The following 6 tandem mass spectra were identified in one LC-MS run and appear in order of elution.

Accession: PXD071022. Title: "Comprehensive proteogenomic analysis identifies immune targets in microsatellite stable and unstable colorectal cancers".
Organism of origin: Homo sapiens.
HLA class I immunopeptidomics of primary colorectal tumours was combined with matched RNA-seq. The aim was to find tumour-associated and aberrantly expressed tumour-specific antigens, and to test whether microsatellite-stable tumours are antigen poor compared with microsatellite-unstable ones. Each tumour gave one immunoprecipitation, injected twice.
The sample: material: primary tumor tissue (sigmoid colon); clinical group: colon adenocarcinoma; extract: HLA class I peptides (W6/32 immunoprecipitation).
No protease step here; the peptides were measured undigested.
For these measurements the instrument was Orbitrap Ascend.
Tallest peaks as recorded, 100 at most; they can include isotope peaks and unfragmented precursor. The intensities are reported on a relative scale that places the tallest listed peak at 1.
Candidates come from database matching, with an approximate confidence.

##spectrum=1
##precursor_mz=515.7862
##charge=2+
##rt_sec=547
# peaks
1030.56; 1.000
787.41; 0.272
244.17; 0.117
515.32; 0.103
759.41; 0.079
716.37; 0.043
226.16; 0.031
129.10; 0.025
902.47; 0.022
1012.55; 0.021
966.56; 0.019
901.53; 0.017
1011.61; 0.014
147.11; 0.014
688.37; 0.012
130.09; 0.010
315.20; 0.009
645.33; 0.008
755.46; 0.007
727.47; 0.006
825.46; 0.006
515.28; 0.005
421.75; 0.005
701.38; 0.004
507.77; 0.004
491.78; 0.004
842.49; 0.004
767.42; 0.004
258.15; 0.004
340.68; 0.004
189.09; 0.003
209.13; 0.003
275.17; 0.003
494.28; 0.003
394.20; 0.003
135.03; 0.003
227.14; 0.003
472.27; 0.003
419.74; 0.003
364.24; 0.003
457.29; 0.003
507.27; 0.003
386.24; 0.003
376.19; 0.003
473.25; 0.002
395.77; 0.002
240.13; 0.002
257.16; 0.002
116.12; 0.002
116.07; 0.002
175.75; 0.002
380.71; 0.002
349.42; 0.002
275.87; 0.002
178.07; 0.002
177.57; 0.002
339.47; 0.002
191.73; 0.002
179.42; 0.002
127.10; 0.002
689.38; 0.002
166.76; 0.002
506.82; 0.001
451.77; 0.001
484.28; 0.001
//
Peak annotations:
| m/z | ion |
|---|---|
| 129.10 | y1-H2O |
| 130.09 | y1-NH3 |
| 147.11 | y1 |
| 189.09 | b2 |
| 226.16 | y2-H2O |
| 227.14 | y2-NH3 |
| 240.13 | internal-AAP |
| 244.17 | y2 |
| 315.20 | y3 |
| 386.24 | y4 |
| 394.20 | b8 2+ |
| 421.75 | y8 2+ |
| 472.27 | y9 2+ |
| 473.25 | b4 |
| 507.27 | prec-NH3 2+ |
| 645.33 | b6 |
| 688.37 | a7 |
| 689.38 | a7 13C |
| 716.37 | b7 |
| 759.41 | a8 |
| 787.41 | b8 |
| 825.46 | y8-NH3 |
| 842.49 | y8 |
| 1030.56 | prec |
Peptide call: STQRTAAAPK
Chance of being right: 90%
Modifications: none
Theoretical neutral mass: 1029.5567 Da
Matched intensity: 85%
Protein match: Microtubule-associated protein RP/EB family member 1 (MAPRE1, Q15691)
Residues: 165-174
Order not shown by the fragments: Q3-R4, T5-A6

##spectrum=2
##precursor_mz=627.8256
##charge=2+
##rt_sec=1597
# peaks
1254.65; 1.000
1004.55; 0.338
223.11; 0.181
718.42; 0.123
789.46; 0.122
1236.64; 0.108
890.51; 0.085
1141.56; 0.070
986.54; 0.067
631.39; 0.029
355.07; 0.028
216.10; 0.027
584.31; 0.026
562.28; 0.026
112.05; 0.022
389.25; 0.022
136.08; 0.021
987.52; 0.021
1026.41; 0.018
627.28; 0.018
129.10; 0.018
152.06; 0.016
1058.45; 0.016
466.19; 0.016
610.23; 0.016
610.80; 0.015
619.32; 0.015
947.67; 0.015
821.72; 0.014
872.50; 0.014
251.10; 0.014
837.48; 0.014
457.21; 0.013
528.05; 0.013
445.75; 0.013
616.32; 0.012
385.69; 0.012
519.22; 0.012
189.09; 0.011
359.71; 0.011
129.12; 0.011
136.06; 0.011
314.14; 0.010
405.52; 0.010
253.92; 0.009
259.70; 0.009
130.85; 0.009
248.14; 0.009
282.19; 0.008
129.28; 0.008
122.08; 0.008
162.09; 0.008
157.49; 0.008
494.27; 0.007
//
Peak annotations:
| m/z | ion |
|---|---|
| 136.08 | Imm-Y |
| 216.10 | internal-NT |
| 223.11 | a2 |
| 251.10 | b2 |
| 359.71 | y6 2+ |
| 389.25 | y3 |
| 445.75 | y8 2+ |
| 466.19 | b4 |
| 494.27 | y9-NH3 2+ |
| 519.22 | b5-H2O |
| 562.28 | b10 2+ |
| 584.31 | y10 2+ |
| 619.32 | prec-NH3 2+ |
| 631.39 | y5 |
| 718.42 | y6 |
| 789.46 | y7 |
| 872.50 | y8-H2O |
| 890.51 | y8 |
| 986.54 | y9-H2O |
| 987.52 | y9-NH3 |
| 1004.55 | y9 |
| 1254.65 | prec |
Peptide call: SYNTASNKTRL
Chance of being right: 99%
Modifications: none
Theoretical neutral mass: 1253.6364 Da
Matched intensity: 79%
Protein match: Large ribosomal subunit protein eL34 (RPL34, P49207)
Residues: 12-22
Order not shown by the fragments: N7-K8, T9-R10

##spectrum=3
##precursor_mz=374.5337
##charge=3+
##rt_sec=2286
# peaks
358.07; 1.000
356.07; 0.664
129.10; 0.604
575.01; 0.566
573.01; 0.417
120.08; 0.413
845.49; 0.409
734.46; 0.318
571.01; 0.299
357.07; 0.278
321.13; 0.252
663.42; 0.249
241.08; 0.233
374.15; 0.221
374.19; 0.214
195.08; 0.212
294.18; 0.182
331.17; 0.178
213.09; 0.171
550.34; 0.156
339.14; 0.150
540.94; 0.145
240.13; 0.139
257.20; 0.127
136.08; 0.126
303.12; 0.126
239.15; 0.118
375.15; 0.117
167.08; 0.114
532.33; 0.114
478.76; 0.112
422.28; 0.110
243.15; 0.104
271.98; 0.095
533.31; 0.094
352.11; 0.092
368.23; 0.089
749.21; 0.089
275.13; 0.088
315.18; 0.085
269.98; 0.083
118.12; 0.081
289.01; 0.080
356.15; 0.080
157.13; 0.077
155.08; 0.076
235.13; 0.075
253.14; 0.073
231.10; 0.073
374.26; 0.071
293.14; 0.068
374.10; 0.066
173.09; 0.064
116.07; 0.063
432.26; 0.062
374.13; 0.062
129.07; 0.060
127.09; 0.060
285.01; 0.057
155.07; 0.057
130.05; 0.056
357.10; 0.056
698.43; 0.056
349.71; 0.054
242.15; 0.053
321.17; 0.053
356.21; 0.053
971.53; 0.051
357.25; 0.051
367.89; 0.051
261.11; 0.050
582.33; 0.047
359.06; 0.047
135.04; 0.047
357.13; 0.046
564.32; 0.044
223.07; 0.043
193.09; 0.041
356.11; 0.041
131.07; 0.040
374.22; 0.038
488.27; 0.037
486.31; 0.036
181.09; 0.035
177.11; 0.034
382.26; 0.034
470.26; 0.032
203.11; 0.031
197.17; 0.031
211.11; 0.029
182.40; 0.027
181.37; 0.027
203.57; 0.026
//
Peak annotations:
| m/z | ion |
|---|---|
| 120.08 | Imm-F |
| 231.10 | a2 |
| 241.08 | b2-H2O |
| 294.18 | y2 |
| 422.28 | y3 |
| 432.26 | y7 2+ |
| 478.76 | b8 2+ |
| 488.27 | y8-NH3 2+ |
| 532.33 | y4-H2O |
| 533.31 | y4-NH3 |
| 550.34 | y4 |
| 663.42 | y5 |
| 734.46 | y6 |
| 845.49 | y7-H2O |
Peptide call: EEEALQKKF
Chance of being right: 99%
Modifications: none
Theoretical neutral mass: 1120.5764 Da
Matched intensity: 21%
Protein match: Negative elongation factor E (NELFE, P18615)
Residues: 11-19
Order not shown by the fragments: none

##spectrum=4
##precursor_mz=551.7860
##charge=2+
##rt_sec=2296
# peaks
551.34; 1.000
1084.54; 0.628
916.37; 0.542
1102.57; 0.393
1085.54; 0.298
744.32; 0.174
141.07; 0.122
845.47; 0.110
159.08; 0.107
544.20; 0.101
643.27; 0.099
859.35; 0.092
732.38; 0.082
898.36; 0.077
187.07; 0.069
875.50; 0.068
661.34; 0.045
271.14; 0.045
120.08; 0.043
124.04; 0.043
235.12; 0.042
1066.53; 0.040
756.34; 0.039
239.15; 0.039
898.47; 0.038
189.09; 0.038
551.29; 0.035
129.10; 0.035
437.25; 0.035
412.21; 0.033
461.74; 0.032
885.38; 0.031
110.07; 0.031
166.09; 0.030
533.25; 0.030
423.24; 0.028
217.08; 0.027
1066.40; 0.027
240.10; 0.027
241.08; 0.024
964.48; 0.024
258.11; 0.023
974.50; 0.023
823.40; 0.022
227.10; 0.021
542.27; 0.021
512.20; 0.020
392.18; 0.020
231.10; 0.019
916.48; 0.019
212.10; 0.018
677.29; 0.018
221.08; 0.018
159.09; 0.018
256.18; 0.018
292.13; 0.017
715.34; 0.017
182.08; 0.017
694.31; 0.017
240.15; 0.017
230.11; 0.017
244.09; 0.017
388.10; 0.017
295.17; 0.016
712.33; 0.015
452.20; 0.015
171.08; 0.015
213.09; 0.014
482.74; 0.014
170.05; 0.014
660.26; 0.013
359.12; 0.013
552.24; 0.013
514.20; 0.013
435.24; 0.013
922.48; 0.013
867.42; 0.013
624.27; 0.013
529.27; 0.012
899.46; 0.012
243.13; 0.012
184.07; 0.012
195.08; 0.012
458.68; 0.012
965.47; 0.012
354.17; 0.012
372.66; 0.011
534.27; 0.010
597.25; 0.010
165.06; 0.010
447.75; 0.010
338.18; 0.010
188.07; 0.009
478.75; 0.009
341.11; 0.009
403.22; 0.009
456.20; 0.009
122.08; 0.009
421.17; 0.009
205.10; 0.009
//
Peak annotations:
| m/z | ion |
|---|---|
| 159.09 | Imm-W |
| 205.10 | y1 |
| 230.11 | a2 |
| 240.10 | b2-H2O |
| 241.08 | b2-NH3 |
| 258.11 | b2 |
| 354.17 | b3-NH3 |
| 423.24 | y7 2+ |
| 478.75 | y8-H2O 2+ |
| 533.25 | y4 |
| 661.34 | y5 |
| 732.38 | y6 |
| 845.47 | y7 |
| 898.47 | b8 |
| 974.50 | y8 |
| 1102.57 | prec |
Peptide call: QELAKRDGW
Chance of being right: 90%
Modifications: none
Theoretical neutral mass: 1101.5567 Da
Matched intensity: 16%
Protein match: Serine dehydratase-like (SDSL, Q96GA7)
Residues: 128-136
Order not shown by the fragments: R6-G8

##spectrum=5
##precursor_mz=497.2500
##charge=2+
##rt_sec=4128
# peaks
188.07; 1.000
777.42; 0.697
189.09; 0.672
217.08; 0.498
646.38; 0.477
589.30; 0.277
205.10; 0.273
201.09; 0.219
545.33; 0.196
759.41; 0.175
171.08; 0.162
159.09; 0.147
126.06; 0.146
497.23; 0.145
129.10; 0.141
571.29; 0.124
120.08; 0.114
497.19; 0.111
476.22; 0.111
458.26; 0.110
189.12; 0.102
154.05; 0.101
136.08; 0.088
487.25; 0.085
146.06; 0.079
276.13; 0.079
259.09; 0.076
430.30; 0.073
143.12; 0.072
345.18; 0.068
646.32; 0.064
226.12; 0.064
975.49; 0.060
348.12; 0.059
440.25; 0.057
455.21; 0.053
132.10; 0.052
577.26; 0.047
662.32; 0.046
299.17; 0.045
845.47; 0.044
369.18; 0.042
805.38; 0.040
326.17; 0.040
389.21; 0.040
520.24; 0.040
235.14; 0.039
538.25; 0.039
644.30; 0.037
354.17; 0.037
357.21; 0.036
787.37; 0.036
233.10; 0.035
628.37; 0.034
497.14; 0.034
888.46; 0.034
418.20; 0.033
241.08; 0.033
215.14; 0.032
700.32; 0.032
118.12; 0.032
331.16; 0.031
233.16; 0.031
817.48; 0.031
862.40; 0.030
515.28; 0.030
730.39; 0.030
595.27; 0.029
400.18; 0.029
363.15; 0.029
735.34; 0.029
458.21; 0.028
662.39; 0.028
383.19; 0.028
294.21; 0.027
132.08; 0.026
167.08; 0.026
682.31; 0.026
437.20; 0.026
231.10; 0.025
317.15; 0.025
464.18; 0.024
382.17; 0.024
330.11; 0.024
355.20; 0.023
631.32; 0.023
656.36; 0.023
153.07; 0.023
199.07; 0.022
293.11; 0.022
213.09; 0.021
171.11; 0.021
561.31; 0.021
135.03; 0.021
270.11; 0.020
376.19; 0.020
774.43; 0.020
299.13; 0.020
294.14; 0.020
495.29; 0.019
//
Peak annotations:
| m/z | ion |
|---|---|
| 132.10 | y1 |
| 171.11 | y2-H2O |
| 189.09 | a2 |
| 189.12 | y2 |
| 199.07 | b2-H2O |
| 217.08 | b2 |
| 330.11 | b3-H2O |
| 345.18 | internal-TDK |
| 348.12 | b3 |
| 357.21 | internal-DKL |
| 389.21 | y7 2+ |
| 430.30 | y4 |
| 458.26 | internal-TDKL |
| 476.22 | internal-MTDK |
| 545.33 | y5 |
| 628.37 | y6-H2O |
| 646.38 | y6 |
| 759.41 | y7-H2O |
| 777.42 | y7 |
| 787.37 | b7-H2O |
| 805.38 | b7 |
| 862.40 | b8 |
| 888.46 | y8-H2O |
Peptide call: SEMTDKLGL
Chance of being right: 99%
Modifications: none
Theoretical neutral mass: 992.4848 Da
Matched intensity: 40%
Protein match: ADP-ribosylation factor 4 (ARF4, P18085)
Residues: 137-145
Order not shown by the fragments: S1-E2, K6-L7

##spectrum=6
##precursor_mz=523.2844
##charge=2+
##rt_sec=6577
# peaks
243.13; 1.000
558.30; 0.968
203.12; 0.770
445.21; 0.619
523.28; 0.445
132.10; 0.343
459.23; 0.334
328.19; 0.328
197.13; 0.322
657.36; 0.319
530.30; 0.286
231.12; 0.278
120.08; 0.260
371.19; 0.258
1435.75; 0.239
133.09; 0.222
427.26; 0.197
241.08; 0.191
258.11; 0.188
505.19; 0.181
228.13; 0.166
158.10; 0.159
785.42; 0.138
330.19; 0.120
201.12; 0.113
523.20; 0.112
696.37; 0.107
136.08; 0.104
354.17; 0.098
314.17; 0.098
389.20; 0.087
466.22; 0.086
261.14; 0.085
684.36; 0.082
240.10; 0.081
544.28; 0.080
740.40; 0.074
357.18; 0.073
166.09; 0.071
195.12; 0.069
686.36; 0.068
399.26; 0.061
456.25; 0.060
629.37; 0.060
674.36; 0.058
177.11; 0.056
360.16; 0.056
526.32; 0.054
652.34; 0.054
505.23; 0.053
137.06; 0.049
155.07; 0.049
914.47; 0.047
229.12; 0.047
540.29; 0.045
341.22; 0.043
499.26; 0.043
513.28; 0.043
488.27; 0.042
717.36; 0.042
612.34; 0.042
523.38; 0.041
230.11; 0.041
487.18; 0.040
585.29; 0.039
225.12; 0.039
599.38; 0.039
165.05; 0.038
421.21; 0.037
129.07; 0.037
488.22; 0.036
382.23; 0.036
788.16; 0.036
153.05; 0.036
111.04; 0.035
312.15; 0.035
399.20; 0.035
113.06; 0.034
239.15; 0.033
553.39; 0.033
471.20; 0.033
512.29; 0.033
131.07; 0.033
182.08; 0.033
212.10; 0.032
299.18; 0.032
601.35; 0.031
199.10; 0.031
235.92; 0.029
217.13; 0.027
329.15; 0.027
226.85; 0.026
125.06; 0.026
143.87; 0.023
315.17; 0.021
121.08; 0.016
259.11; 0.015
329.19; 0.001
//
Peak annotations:
| m/z | ion |
|---|---|
| 132.10 | y1 |
| 201.12 | internal-DI-CO |
| 203.12 | a2 |
| 228.13 | internal-VQ |
| 229.12 | internal-DI |
| 230.11 | internal-QE-CO |
| 231.12 | b2 |
| 240.10 | internal-QE-H2O |
| 243.13 | y2-H2O |
| 258.11 | internal-QE |
| 259.11 | internal-QE 13C |
| 261.14 | y2 |
| 314.17 | internal-VVD |
| 315.17 | internal-VVD 13C |
| 328.19 | internal-VDI |
| 329.19 | internal-VDI 13C |
| 330.19 | b3 |
| 341.22 | internal-IVQ |
| 357.18 | internal-VQE |
| 371.19 | y3-H2O |
| 389.20 | y3 |
| 427.26 | internal-VVDI |
| 445.21 | b4 |
| 456.25 | internal-DIVQ |
| 488.27 | y4 |
| 523.28 | prec 2+ |
| 530.30 | a5 |
| 540.29 | b5-H2O |
| 558.30 | b5 |
| 601.35 | y5 |
| 629.37 | a6 |
| 657.36 | b6 |
| 785.42 | b7 |
| 914.47 | b8 |
Peptide call: MVVDIVQEL
Chance of being right: 99%
Modifications: none
Theoretical neutral mass: 1044.5525 Da
Matched intensity: 62%
Protein match: Pyridoxal kinase (PDXK, O00764)
Residues: 93-101
Order not shown by the fragments: M1-V2